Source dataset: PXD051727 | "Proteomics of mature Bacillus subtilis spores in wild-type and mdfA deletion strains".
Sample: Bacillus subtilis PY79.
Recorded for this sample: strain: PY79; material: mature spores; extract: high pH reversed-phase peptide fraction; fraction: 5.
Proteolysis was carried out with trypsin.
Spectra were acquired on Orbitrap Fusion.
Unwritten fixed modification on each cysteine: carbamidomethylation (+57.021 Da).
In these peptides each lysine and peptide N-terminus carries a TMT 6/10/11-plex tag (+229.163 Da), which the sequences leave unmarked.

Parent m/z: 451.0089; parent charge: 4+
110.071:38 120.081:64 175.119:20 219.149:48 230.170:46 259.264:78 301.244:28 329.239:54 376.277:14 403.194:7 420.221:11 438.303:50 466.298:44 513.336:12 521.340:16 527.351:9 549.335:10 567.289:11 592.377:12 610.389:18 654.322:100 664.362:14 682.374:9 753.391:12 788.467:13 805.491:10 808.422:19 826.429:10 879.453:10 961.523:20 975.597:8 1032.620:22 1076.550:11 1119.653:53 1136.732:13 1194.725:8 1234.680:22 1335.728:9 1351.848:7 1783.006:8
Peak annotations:
175.12  y1 +R
805.49  y4 +CLK
975.60  y6 +AV
1032.62  y7 +G
1119.65  y8 +S
1234.68  y9 +D
1335.73  y10 +T
329.24  b1 +V
466.30  b2 +H
682.37  b4 +TD
826.43  b6 +SG
788.47  y4-NH3
549.34  b3-H2O
664.36  b4-H2O
808.42  b6-H2O
879.45  b7-H2O
301.24  a1
438.30  a2
110.07  imm(H)
230.17  tag ion
Peptide: VHTDSGAVCLKR 99%
Elemental formula: C71[13C]8H135N21[15N]2O22S
Monoisotopic mass: 1800.0082 Da
Mass error: -0.9 ppm
Intensity explained: 50%
Bonds covered: 8 of 11
Taxon: Bacillus subtilis
Observed mass: 1800.006 Da
Order taken from the database: A7-V8, C9-K11